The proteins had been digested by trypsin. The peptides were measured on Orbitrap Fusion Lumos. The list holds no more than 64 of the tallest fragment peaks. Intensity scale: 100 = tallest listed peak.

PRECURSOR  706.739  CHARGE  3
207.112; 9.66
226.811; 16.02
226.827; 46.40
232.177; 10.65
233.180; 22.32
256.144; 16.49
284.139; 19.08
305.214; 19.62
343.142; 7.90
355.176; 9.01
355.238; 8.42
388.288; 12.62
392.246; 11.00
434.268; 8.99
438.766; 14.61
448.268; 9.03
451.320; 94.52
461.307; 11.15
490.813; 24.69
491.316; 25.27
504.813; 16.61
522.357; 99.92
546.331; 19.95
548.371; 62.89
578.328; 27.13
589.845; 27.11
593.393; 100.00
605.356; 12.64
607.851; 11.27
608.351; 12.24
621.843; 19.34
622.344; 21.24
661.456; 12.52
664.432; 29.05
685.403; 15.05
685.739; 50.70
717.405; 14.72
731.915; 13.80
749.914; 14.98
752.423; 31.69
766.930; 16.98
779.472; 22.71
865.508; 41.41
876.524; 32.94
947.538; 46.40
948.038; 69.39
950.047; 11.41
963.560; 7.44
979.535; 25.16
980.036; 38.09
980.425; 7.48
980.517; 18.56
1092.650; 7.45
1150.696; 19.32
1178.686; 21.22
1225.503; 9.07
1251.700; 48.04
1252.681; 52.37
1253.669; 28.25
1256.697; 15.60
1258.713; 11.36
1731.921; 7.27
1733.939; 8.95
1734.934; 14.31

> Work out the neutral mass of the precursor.
By the relation M = (m/z − 1.00728) × 3, M is 2117.195 Da.

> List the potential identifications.
(+304.21)-RYLGTIM(+15.99)SPWAAK(+304.21), very high, 99%

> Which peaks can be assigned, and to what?
305.214 -> intact tag | 355.176 -> internal PWA | 438.766 -> y5 2+ | 448.268 -> b5 2+ | 451.320 -> y1 | 504.813 -> b6 2+ | 522.357 -> y2 | 578.328 -> b7 2+ | 593.393 -> y3 | 621.843 -> b8 2+ | 622.344 -> b8 2+ iso1 | 685.403 -> p-CH4SO 3+ | 779.472 -> y4 | 876.524 -> y5 | 963.560 -> y6 | 1178.686 -> b8-CH4SO

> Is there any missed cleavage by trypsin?
missed=1; after R1.

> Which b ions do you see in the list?
b5, b6, b7 and b8.

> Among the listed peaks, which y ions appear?
y1, y2, y3, y4, y5 and y6.

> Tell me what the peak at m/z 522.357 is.
The ion at m/z 522.357 is y2, corresponding to the last 2 residues (AK), charge 1+.